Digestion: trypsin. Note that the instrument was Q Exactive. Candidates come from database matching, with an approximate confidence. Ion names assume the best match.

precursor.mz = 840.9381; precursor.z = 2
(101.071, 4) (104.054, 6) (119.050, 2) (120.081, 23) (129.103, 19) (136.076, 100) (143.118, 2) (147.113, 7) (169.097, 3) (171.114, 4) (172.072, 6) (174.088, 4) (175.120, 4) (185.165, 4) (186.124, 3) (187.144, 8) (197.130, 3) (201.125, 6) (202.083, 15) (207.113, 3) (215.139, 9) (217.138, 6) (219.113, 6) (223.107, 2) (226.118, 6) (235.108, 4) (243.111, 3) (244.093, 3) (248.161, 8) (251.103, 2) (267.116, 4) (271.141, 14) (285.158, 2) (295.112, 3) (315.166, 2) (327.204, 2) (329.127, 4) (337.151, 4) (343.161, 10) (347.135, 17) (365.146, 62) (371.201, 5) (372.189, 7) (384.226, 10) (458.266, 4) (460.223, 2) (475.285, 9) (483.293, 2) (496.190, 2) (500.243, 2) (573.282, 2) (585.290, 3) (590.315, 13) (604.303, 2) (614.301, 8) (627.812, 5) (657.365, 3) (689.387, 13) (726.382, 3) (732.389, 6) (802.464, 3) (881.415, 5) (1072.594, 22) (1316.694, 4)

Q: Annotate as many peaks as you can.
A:
ion	m/z
y1 +K	147.113
y2 +T	248.161
y4 +QV	475.285
y5 +D	590.315
y6 +V	689.387
y7 +I	802.464
y10 +GNV	1072.594
b2 +NS	202.083
b3 +Y	365.146
b4 +M	496.190
y1-H2O	129.103
y4-NH3	458.266
y5-NH3	573.282
b3-H2O	347.135
a2	174.088
a3	337.151
int. IG-CO	143.118
int. IG	171.114
int. GN	172.072
int. VT	201.125
int. SY-CO	223.107
int. DQ	244.093
int. SY	251.103
int. YM-CO	267.116
int. GNV	271.141
int. IGN	285.158
int. YM	295.112
int. NVI	327.204
int. VDQ	343.161
int. IGNV	384.226
imm(Q)	101.071
imm(M)	104.054
imm(Y)	136.076

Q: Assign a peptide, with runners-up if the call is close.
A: NSYMIGNVIVDQVTK, very high

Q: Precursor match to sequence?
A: The error is +3.8 ppm relative to the theoretical m/z of 840.9349.

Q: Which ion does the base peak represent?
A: The ion observed at m/z 136.076 is imm(Y). It represents the immonium ion of tyrosine.

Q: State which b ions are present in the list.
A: b2, b3 and b4.

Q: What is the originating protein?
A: ABC transporter permease (FUT82_00685, A0A0B7GYX7, Treponema phagedenis), residues 234 to 248.